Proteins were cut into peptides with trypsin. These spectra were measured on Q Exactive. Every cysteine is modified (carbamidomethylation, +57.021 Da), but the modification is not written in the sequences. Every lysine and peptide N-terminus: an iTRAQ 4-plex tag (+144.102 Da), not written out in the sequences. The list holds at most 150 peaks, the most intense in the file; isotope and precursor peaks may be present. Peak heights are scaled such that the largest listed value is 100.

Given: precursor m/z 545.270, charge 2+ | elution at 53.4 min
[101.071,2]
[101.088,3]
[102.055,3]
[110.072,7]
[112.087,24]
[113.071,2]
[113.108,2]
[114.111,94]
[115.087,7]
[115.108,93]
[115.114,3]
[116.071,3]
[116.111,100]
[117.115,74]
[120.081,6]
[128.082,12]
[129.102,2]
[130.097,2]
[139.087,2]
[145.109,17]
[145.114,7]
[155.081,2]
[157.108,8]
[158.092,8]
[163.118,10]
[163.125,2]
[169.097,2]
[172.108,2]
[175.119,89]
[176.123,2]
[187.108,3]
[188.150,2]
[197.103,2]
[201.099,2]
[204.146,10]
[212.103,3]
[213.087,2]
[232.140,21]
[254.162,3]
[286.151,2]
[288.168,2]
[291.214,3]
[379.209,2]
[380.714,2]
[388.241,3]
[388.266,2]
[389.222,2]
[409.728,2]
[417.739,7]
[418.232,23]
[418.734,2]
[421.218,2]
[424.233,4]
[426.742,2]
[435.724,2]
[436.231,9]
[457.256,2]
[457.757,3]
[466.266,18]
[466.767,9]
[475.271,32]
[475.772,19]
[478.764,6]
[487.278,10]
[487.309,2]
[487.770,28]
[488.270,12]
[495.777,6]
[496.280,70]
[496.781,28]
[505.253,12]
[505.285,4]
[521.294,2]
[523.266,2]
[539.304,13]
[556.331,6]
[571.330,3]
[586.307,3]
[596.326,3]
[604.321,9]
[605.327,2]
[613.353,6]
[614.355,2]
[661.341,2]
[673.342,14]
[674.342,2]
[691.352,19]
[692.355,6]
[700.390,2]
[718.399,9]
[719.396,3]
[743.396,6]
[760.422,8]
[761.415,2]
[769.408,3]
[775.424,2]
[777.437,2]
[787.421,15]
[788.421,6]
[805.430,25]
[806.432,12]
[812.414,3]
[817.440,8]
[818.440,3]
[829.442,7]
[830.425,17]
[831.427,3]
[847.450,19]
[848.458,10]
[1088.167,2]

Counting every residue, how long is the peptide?
Length: 8 residues.

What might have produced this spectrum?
{"SFGS[Phospho]VGRR": "high, 99%"}

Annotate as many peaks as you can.
116.111 (tag reporter); 114.111 (tag reporter); 115.108 (tag reporter); 175.119 (y1); 117.115 (tag reporter); 496.280 (parent-H3PO4^2); 496.781 (parent-H3PO4^2+i); 112.087 (immonium R-NH3); 232.140 (b1); 145.109 (whole tag); 505.253 (b4-H3PO4); 204.146 (a1); 436.231 (b3); 604.321 (b5-H3PO4); 158.092 (y1-NH3); 817.440 (b7-H3PO4); 157.108 (y1-H2O); 760.422 (y7-H3PO4); 613.353 (y6-H3PO4); 120.081 (immonium F); 556.331 (y5-H3PO4); 115.114 (tag reporter); 818.440 (b7-H3PO4+i); 388.241 (y3); 605.327 (b5-H3PO4+i); 614.355 (y6-H3PO4+i); 380.714 (y7-H3PO4^2); 379.209 (b2); 661.341 (b6-H3PO4); 487.309 (y4); 176.123 (y1+i)

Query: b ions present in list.
b1, b2 and b3.